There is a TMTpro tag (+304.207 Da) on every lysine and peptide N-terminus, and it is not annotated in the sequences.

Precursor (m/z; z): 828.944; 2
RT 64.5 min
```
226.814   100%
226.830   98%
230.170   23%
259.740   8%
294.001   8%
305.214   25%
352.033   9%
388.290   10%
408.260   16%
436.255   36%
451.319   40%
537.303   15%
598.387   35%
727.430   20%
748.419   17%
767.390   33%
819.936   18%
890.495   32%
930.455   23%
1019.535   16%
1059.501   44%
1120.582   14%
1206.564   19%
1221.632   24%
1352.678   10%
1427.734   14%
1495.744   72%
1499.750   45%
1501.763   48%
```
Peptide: MTTEYEFK (99%)
PTMs: only the fixed ones | Chemical formula: C63[13C]14H119N11[15N]4O22S | Calculated mass: 1655.8726 Da | Intensity explained: 47% | Protein: Acetyltransferase (Bd0335, Q6MQW7)
Labelled peaks: 451.319 y1+, 598.387 y2+, 727.430 y3+, 890.495 y4+, 1019.535 y5+, 1120.582 y6+, 1221.632 y7+, 436.255 b1+, 537.303 b2+, 767.390 b4+, 930.455 b5+, 1059.501 b6+, 1206.564 b7+, 408.260 a1+, 819.936 precursor-H2O++, 305.214 cleaved tag

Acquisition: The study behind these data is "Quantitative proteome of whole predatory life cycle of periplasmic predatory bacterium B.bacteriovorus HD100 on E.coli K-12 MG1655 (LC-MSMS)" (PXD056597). The analysed material came from Bdellovibrio bacteriovorus HD100. The sample: strain: HD100 and K-12 MG1655; material: cell pellet; genotype: wild type; medium: Ca/HEPES buffer. The peptides come from proteins digested with trypsin. The measurements were made on Orbitrap Fusion Lumos.